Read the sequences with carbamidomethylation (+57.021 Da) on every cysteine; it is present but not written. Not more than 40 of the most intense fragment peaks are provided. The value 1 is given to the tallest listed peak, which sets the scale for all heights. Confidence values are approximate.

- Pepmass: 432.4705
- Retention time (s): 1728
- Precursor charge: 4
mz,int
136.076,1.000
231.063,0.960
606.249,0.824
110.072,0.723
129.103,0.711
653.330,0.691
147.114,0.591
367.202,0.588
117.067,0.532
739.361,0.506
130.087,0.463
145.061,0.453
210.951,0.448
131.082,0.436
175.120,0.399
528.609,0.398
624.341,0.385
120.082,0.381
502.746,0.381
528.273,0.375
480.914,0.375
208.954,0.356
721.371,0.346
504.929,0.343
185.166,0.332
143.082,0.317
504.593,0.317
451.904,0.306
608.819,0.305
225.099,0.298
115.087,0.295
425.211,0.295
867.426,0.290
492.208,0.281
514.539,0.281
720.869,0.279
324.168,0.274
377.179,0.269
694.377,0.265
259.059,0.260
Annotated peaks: 110.072 is imm(H), 115.087 is int(AA-CO), 117.067 is a(2), 129.103 is y(1)-H2O, 130.087 is y(1)-NH3, 136.076 is imm(Y), 143.082 is int(AA), 145.061 is b(2), 147.114 is y(1), 225.099 is int(SH), 324.168 is int(SHV), 367.202 is y(3), 425.211 is y(8)-H2O++, 451.904 is y(12)+++, 480.914 is y(13)+++, 502.746 is y(9)++, 504.593 is y(14)+++, 504.929 is y(14)+++ 13C, 528.273 is y(15)+++, 528.609 is y(15)+++ 13C, 608.819 is y(11)++, 624.341 is y(6), 720.869 is y(13)++, 721.371 is y(13)++ 13C, 739.361 is y(7), 867.426 is y(8)
What it could be:
#1 GSAASHVLHQDSGLGYK, 99%
PTMs: none
Formula: C74H115N23O25
Backbone bonds with an ion: 11 of 16
Organism: Homo sapiens
Stretches of unproven order: G1-S2, V7-L8, S12-L14, G15-Y16

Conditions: The material is from Homo sapiens. Fragmentation technique: HCD.